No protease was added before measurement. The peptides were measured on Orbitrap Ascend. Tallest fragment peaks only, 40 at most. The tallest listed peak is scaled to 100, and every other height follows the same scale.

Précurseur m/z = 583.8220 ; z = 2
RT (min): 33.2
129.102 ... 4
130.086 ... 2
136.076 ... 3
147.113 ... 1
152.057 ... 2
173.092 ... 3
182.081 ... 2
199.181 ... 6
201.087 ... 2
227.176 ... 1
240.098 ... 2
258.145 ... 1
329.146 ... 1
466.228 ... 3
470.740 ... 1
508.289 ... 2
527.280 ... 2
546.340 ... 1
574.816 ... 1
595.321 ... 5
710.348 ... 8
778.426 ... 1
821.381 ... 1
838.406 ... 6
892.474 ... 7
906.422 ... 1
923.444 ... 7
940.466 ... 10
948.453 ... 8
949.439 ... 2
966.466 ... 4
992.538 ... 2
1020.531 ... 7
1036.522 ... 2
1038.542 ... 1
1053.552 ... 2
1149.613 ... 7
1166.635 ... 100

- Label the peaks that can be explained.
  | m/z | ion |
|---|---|
| 147.113 | y1+ |
| 940.466 | y7+ |
| 470.740 | y7++ |
| 1053.552 | y8+ |
| 527.280 | y8++ |
| 227.176 | b2+ |
| 546.340 | b4+ |
| 778.426 | b6+ |
| 892.474 | b7+ |
| 1020.531 | b8+ |
| 129.102 | y1-H2O+ |
| 130.086 | y1-NH3+ |
| 258.145 | y2-NH3+ |
| 923.444 | y7-NH3+ |
| 1036.522 | y8-NH3+ |
| 199.181 | a2+ |
| 992.538 | a8+ |
| 574.816 | precursor-H2O++ |
| 1166.635 | precursor+ |
| 136.076 | Y immonium |

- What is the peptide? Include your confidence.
    IIYRMTNQK, almost certain
Probably mixed in: AEQQDSGRLY [z=2] - y1+ 182.081, b2+ 201.087, b3+ 329.146, y4+ 508.289, y5+ 595.321, y6+ 710.348, y7+ 838.406, y8+ 966.466